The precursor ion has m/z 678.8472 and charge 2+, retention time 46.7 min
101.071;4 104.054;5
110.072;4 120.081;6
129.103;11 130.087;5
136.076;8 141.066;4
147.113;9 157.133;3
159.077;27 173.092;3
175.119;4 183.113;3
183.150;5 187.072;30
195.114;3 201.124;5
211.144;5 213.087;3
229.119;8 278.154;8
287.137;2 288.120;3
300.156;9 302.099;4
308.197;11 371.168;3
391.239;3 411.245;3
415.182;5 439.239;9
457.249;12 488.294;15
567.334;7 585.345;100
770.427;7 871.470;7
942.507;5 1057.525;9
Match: DALDATGQPPLMK
Confidence: confident
Mods: none | Elemental formula: C58H97N15O20S | Theoretical neutral mass: 1355.6755 Da | Neutral mass: 1355.680 Da | Order taken from the database: D1-A2, G7-Q8
Ion assignments:
101.071;4(imm. Q) 104.054;5(imm. M)
110.072;4(none) 120.081;6(none)
129.103;11(y1-H2O+) 130.087;5(y1-NH3+)
136.076;8(none) 141.066;4(none)
147.113;9(y1+) 157.133;3(none)
159.077;27(a2+) 173.092;3(int(AT))
175.119;4(none) 183.113;3(none)
183.150;5(int(PL-CO)) 187.072;30(b2+)
195.114;3(int(PP)) 201.124;5(int(LD-CO))
211.144;5(int(PL)) 213.087;3(none)
229.119;8(int(LD)) 278.154;8(y2+)
287.137;2(int(TGQ)) 288.120;3(int(DAT))
300.156;9(b3+) 302.099;4(none)
308.197;11(int(PPL)) 371.168;3(none)
391.239;3(y3+) 411.245;3(none)
415.182;5(b4+) 439.239;9(int(PPLM))
457.249;12(none) 488.294;15(y4+)
567.334;7(none) 585.345;100(y5+)
770.427;7(y7+) 871.470;7(y8+)
942.507;5(y9+) 1057.525;9(y10+)

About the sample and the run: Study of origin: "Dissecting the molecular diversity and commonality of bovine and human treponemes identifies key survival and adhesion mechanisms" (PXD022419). The sample: material: cell pellet. Protease: trypsin. Mass spectrometer: Q Exactive.